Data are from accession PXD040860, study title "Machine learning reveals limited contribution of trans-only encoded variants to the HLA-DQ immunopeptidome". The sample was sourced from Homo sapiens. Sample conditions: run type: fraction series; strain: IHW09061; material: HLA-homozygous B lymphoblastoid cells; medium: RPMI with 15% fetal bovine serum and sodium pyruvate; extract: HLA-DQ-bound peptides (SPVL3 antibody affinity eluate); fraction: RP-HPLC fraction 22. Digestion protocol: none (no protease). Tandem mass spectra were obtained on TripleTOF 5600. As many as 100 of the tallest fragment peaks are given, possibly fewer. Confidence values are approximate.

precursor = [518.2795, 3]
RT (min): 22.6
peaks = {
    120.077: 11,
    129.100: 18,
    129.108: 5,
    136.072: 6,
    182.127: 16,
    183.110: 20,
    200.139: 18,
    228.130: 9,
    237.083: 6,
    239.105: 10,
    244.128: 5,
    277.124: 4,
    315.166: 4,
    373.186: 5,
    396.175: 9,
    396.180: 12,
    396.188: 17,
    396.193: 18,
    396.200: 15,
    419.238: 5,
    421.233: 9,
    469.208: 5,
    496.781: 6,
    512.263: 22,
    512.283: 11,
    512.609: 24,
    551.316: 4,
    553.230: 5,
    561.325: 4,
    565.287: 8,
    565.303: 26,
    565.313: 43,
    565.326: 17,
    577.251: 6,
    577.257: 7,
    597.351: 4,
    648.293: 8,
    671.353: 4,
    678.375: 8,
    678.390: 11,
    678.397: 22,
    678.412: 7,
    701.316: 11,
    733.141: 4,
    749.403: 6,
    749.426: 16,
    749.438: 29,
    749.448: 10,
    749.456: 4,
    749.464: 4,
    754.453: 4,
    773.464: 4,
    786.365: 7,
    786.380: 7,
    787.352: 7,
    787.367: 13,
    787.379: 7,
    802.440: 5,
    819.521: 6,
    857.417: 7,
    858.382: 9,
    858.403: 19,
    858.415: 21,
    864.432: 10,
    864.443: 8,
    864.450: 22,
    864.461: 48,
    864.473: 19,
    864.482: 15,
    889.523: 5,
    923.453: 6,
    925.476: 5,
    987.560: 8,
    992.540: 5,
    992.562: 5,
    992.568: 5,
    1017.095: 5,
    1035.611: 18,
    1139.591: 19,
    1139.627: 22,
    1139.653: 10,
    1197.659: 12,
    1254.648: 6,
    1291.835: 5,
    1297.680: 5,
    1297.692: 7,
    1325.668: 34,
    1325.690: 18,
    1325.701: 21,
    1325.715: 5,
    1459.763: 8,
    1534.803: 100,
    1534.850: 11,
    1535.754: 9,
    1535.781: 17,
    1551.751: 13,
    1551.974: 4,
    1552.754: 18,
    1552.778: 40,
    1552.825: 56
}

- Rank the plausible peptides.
  QVADFKDALARVYG 99%

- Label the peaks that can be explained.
  239.105 is y2 +YG; 565.313 is y5 +ARV; 678.390 is y6 +L; 749.426 is y7 +A; 864.461 is y8 +D; 992.562 is y9 +K; 496.781 is y9^2+; 1139.627 is y10 +F; 1254.648 is y11 +D; 1325.690 is y12 +A; 228.130 is b2 +QV; 396.188 is b4-H2O; 671.353 is b6-H2O; 786.380 is b7-H2O; 787.367 is b7-NH3; 857.417 is b8-H2O; 858.403 is b8-NH3; 1197.659 is b11-H2O; 1297.692 is b12-NH3; 1459.763 is b13-H2O; 200.139 is a2; 512.263 is p-H2O^3+; 512.609 is p-NH3^3+; 1552.825 is p; 315.166 is internal KDA; 419.238 is internal RVY; 787.379 is b7-H2O isotope

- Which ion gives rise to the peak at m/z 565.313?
  The ion y5 gives the peak at m/z 565.313; it corresponds to the last 5 residues (ARVYG), charge 1+.